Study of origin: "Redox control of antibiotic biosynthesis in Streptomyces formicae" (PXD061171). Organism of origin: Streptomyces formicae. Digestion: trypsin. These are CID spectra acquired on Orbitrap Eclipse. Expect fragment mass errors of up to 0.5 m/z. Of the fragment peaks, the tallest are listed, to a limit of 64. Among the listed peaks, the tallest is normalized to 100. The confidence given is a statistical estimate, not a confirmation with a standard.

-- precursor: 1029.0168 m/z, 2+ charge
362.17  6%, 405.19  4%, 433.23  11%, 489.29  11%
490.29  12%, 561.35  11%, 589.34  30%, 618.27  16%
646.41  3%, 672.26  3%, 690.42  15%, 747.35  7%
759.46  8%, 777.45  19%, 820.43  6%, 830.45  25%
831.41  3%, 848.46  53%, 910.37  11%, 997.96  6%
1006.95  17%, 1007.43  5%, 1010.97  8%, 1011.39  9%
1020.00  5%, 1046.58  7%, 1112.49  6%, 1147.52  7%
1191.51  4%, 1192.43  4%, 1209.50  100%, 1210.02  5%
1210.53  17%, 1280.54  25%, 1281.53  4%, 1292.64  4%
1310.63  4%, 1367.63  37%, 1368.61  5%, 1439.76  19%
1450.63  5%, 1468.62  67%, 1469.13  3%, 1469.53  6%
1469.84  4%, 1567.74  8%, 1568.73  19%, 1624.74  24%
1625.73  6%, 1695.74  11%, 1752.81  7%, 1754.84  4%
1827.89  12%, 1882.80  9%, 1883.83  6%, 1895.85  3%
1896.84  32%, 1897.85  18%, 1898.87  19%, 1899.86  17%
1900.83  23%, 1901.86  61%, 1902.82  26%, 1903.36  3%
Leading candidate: (tmtpro)-GAGVTSAPTTYEEWQR
Confidence: very high
Chemical formula: C84[13C]7H138N22[15N]2O30
Monoisotopic mass: 2056.0186 Da
Mass error: +0.2 ppm
Explained intensity: 68%
Backbone bonds with an ion: 15 of 15
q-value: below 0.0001
Source protein: Uncharacterized protein (KY5_6407c, A0A291QJ05)
Protein positions: 100-115
Organism: Streptomyces formicae
Observed mass: 2056.019 Da
Residues the ladder does not order: none
Peaks accounted for:
362.17  6% "b1", 405.19  4% "a2", 433.23  11% "b2", 489.29  11% "y3"
490.29  12% "b3", 561.35  11% "a4", 589.34  30% "b4", 618.27  16% "y4"
646.41  3% "?", 672.26  3% "b5-H2O", 690.42  15% "b5", 747.35  7% "y5"
759.46  8% "b6-H2O", 777.45  19% "b6", 820.43  6% "a7", 830.45  25% "b7-H2O"
831.41  3% "?", 848.46  53% "b7", 910.37  11% "y6", 997.96  6% "?"
1006.95  17% "?", 1007.43  5% "?", 1010.97  8% "?", 1011.39  9% "y7"
1020.00  5% "prec-H2O^2", 1046.58  7% "b9", 1112.49  6% "y8", 1147.52  7% "b10"
1191.51  4% "y9-H2O", 1192.43  4% "?", 1209.50  100% "y9", 1210.02  5% "?"
1210.53  17% "?", 1280.54  25% "y10", 1281.53  4% "y10 M+1", 1292.64  4% "b11-H2O"
1310.63  4% "b11", 1367.63  37% "y11", 1368.61  5% "y11 M+1", 1439.76  19% "b12"
1450.63  5% "y12-H2O", 1468.62  67% "y12", 1469.13  3% "?", 1469.53  6% "?"
1469.84  4% "?", 1567.74  8% "y13", 1568.73  19% "b13", 1624.74  24% "y14"
1625.73  6% "y14 M+1", 1695.74  11% "y15", 1752.81  7% "?", 1754.84  4% "b14"
1827.89  12% "?", 1882.80  9% "b15", 1883.83  6% "b15 M+1", 1895.85  3% "?"
1896.84  32% "?", 1897.85  18% "?", 1898.87  19% "?", 1899.86  17% "?"
1900.83  23% "?", 1901.86  61% "?", 1902.82  26% "?", 1903.36  3% "?"